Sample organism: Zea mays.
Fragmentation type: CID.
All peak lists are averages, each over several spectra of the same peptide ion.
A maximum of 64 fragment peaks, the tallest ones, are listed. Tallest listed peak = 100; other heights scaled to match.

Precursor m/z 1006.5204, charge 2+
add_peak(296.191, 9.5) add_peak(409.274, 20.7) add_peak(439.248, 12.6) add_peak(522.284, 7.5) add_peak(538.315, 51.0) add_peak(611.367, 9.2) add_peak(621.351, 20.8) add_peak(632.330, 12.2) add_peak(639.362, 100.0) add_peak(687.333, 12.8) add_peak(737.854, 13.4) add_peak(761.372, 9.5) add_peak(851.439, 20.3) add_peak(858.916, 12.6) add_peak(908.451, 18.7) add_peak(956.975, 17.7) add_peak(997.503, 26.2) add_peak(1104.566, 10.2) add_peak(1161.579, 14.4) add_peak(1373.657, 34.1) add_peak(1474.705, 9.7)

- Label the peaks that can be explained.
  296.191 = b3, 409.274 = b4, 439.248 = internal PVLE, 538.315 = b5, 611.367 = a6, 621.351 = b6-H2O, 632.330 = y6, 639.362 = b6, 687.333 = y13²⁺, 737.854 = y14²⁺, 761.372 = y7, 851.439 = b8, 858.916 = y16²⁺, 908.451 = b9, 956.975 = y18²⁺, 997.503 = precursor-H2O²⁺, 1104.566 = b11, 1161.579 = y11, 1373.657 = y13, 1474.705 = y14

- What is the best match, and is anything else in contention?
  VPVLETPDGPVFESN[+0.9840]AIAR, probability 0.99